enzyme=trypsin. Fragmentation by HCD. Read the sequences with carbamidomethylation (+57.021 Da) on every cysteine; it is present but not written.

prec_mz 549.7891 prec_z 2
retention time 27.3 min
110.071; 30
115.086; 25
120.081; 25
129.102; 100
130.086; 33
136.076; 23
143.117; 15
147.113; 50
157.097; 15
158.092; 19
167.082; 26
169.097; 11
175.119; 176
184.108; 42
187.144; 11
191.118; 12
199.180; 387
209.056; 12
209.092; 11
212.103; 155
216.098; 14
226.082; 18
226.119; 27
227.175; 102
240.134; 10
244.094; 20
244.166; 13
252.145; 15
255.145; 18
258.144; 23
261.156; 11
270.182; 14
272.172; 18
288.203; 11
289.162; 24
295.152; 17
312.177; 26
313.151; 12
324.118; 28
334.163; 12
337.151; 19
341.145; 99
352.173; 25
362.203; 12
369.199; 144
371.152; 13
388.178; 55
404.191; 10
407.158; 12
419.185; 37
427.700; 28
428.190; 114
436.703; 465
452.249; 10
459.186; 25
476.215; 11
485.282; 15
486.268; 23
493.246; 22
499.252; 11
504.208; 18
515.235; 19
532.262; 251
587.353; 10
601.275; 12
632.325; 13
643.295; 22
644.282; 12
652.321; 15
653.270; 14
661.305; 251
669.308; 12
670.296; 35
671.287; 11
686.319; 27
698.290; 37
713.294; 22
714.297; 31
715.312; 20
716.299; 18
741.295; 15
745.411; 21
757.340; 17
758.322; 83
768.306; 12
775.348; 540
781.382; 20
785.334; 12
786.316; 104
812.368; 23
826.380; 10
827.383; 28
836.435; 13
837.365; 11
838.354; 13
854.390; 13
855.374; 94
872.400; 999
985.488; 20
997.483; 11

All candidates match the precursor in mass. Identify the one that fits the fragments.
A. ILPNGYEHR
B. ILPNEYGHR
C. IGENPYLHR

B = ILPNEYGHR.

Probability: 99%
What each peak is: y1 = 175.119; y2 = 312.177; y3 = 369.199; y4 = 532.262; y5 = 661.305; y6 = 775.348; y6 2+ = 388.178; y7 = 872.400; y7 2+ = 436.703; y8 = 985.488; y8 2+ = 493.246; b2 = 227.175; y1-NH3 = 158.092; y2-NH3 = 295.152; y3-NH3 = 352.173; y4-NH3 = 515.235; y5-H2O = 643.295; y5-NH3 = 644.282; y6-H2O = 757.340; y6-NH3 = 758.322; y7-H2O = 854.390; y7-NH3 = 855.374; y7-H2O 2+ = 427.700; y7-NH3 2+ = 428.190; a2 = 199.180; int. PN-CO = 184.108; int. PN = 212.103; int. NE-CO = 216.098; int. NE-H2O = 226.082; int. NE = 244.094; int. PNE = 341.145; int. NEY = 407.158; int. PNEY = 504.208; int. PNEYGH = 698.290; Imm-H = 110.071; Imm-Y = 136.076